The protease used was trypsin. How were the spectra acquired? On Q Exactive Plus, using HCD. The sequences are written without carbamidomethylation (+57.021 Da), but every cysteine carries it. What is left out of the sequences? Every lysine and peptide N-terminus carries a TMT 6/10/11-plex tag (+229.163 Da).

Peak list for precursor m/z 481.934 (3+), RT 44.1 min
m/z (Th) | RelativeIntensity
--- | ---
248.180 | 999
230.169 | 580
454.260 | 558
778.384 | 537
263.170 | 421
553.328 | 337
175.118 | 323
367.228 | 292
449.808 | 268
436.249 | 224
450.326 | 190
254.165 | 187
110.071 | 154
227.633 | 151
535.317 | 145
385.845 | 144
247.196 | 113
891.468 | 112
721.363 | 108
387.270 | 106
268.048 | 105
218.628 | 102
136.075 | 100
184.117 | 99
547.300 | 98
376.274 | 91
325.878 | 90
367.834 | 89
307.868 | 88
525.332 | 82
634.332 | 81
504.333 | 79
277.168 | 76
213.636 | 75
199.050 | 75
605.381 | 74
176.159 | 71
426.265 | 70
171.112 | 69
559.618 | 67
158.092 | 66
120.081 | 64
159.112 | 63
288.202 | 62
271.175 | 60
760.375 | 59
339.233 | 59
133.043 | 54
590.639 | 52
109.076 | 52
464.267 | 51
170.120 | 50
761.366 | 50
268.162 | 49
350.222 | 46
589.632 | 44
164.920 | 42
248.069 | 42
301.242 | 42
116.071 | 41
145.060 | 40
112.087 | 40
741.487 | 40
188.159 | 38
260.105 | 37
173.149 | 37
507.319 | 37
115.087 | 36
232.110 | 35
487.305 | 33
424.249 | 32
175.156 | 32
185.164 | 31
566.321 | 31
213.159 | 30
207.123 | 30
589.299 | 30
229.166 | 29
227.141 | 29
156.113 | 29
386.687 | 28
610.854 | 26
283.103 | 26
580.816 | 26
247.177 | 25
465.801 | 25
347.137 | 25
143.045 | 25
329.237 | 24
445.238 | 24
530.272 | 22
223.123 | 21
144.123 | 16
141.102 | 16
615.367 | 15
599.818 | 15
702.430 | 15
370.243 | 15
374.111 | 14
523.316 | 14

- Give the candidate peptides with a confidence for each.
  HSVIGSSCVIR [99%]

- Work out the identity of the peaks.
  cleaved tag	230.169
b2	454.260
y7	778.384
b3	553.328
y1	175.118
b1	367.228
b2-18	436.249
imm. H	110.071
b2^2	227.633
b3-18	535.317
y8	891.468
y6	721.363
y3	387.270
b2-18^2	218.628
b1^2	184.117
y4	547.300
a3	525.332
y5	634.332
b3^2	277.168
a2	426.265
internal-IG	171.112
y1-17	158.092
y2	288.202
y2-17	271.175
y7-18	760.375
a1	339.233
imm. C(cam)	133.043
y7-17	761.366
b3-18^2	268.162
internal-SC	248.069
internal-GS	145.060
imm. R-17	112.087
internal-CV	260.105
internal-CV-28	232.110
internal-VI-28	185.164
internal-VI	213.159
internal-SCV	347.137
y4-17	530.272
y3-17	370.243

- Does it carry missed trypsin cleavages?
  No, none.

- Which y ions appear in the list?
  y1, y2, y3, y4, y5, y6, y7 and y8.